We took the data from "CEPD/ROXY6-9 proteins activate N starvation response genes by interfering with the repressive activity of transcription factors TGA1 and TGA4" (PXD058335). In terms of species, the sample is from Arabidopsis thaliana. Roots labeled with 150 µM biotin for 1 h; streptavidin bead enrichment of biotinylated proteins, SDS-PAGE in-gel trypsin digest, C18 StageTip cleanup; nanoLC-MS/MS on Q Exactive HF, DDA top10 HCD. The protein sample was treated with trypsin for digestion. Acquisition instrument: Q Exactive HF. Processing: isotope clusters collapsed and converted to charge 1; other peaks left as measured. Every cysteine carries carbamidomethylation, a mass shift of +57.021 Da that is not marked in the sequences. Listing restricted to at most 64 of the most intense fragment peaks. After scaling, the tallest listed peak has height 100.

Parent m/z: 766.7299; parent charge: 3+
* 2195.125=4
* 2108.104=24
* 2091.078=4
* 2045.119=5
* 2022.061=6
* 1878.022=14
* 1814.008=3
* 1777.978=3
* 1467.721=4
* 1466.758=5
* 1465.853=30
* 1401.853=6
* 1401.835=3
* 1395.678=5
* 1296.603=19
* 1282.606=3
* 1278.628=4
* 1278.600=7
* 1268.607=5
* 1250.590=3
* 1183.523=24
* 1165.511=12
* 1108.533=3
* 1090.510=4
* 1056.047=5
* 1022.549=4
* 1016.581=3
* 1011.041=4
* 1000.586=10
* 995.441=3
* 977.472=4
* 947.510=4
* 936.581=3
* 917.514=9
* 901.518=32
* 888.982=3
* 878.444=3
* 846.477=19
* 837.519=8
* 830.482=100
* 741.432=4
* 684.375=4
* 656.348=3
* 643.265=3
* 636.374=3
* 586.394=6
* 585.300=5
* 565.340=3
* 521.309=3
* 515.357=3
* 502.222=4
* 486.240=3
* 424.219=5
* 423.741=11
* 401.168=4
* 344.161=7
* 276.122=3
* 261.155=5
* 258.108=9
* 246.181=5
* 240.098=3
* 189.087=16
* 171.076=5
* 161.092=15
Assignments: a2 at 161.09, b2-H2O at 171.08, b2 at 189.09, y2 at 246.18, b3-H2O at 258.11, b3 at 276.12, int PM(+15.99)AGL at 486.24, y5 at 515.36, y6 at 586.39, y13²⁺ at 636.37, y15²⁺ at 741.43, y8 at 830.48, y9-CH4SO at 837.52, y9 at 901.52, y19²⁺ at 947.51, b20²⁺ at 977.47, y10 at 1000.59
Match: TSSETSSHPP(+15.99)GTIVAPM(+15.99)AGLVVK - uncertain; alternatively TSSETSSH(+15.99)PPGTIVAPM(+15.99)AGLVVK - outside chance; alternatively TSSETSSHPPGTIVAP(+15.99)M(+15.99)AGLVVK - outside chance
Same sequence; the site is what is uncertain.
Precursor neutral mass: 2297.168 Da